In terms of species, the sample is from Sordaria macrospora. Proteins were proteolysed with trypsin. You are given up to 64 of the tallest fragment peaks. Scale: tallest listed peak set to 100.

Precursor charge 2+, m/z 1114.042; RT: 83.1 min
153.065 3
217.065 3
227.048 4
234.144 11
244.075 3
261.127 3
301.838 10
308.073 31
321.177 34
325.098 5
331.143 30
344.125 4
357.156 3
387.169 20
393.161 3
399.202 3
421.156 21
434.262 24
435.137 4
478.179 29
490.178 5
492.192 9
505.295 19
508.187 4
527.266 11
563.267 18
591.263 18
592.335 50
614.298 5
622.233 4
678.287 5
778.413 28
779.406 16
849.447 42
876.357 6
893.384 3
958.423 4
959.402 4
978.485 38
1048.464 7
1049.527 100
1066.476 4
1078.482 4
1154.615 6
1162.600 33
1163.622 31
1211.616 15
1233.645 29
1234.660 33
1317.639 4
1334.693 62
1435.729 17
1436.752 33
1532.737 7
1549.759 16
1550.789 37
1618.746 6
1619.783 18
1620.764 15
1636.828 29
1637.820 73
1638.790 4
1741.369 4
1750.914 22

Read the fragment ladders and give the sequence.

Precursor m/z 1114.042, charge 2+, neutral mass 2226.069 Da.

Beginning at water plus a proton (19.018), read the y ions from the C-terminus:
y2 234.144: +215.126 = a gap, perhaps K + S
y3 321.177: +87.033 = S
y4 434.262: +113.085 = L/I
y5 505.295: +71.033 = A
y6 592.335: +87.040 = S
y7 778.413: +186.078 = W
y8 849.447: +71.034 = A
y9 978.485: +129.038 = E
y10 1049.527: +71.042 = A
y11 1162.600: +113.073 = L/I
y12 1233.645: +71.045 = A
y13 1334.693: +101.048 = T
y14 1435.729: +101.036 = T
y15 1549.759: +114.030 = N
Last y ion to MH+: 677.32 = a gap, not read here

b series read N-terminus first; origin at a proton (1.007):
b? 331.143: +330.136 = a gap, not read here
b? 478.179: +147.036 = M(+15.99)
b? 591.263: +113.084 = L/I
b? 678.287: +87.024 = S
b? 893.384: +215.097 = a gap, perhaps N + T, or Q + S

What the steps support is [330.136 Da]M[+15.9949]LSNTTALAEAWSALS[215.126 Da]; they leave the rest open. L is written for L/I.

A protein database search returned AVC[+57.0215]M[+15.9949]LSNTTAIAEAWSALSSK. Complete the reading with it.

330.136 = AVC[+57.0215] (calculated 330.136)
215.126 = SK (calculated 215.127)
Calculated mass 2226.066 Da; observed 2226.069 Da.

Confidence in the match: almost certain
Peaks accounted for: 234.144 [y2], 321.177 [y3], 434.262 [y4], 505.295 [y5], 592.335 [y6], 778.413 [y7], 849.447 [y8], 978.485 [y9], 1049.527 [y10], 1162.600 [y11], 1233.645 [y12], 1334.693 [y13], 1435.729 [y14], 1549.759 [y15], 1636.828 [y16], 331.143 [b3], 478.179 [b4], 591.263 [b5], 678.287 [b6], 893.384 [b8], 1532.737 [y15-NH3], 1619.783 [y16-NH3], 527.266 [b5-CH4SO], 614.298 [b6-CH4SO], 876.357 [b8-NH3], 1618.746 [b15-NH3], 563.267 [a5], 261.127 [internal M[+15.9949]L], 308.073 [internal C[+57.0215]M[+15.9949]], 387.169 [internal EAW], 421.156 [internal C[+57.0215]M[+15.9949]L], 508.187 [internal C[+57.0215]M[+15.9949]LS]